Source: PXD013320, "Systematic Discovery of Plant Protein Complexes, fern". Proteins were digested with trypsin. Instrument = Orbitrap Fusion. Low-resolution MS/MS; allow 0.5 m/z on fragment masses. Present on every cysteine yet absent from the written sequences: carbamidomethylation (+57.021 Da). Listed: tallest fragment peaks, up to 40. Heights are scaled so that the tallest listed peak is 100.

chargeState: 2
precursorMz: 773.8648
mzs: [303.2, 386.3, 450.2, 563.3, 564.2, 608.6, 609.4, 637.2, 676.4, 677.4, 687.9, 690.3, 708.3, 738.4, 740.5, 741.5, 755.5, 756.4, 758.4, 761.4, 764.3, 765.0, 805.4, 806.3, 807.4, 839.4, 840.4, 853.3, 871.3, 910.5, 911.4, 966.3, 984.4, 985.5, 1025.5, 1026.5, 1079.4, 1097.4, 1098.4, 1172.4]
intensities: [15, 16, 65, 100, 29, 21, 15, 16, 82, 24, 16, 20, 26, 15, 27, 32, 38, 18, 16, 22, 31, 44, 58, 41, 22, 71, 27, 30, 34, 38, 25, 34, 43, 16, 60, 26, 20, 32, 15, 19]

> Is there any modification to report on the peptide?
Yes, it bears oxidation on M11.

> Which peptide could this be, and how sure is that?
TADSFDAYILM[Oxidation]QR
Estimated probability: 99%

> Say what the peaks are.
y2 = 303.2 | y3 = 450.2 | y4 = 563.3 | y4 M+1 = 564.2 | b6 = 637.2 | y5 = 676.4 | y5 M+1 = 677.4 | y11^2+ = 687.9 | b7-H2O = 690.3 | b7 = 708.3 | precursor-H2O^2+ = 765.0 | y6 = 839.4 | y6 M+1 = 840.4 | b8-H2O = 853.3 | b8 = 871.3 | y7 = 910.5 | y7 M+1 = 911.4 | b9 = 984.4 | b9 M+1 = 985.5 | y8 = 1025.5 | y8 M+1 = 1026.5 | b10-H2O = 1079.4 | b10 = 1097.4 | b10 M+1 = 1098.4

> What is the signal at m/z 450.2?
It is y3 at m/z 450.2: the last 3 residues (MQR), charge 1+.

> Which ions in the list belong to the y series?
y2, y3, y4, y5, y6, y7, y8 and y11.

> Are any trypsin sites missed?
The peptide contains none.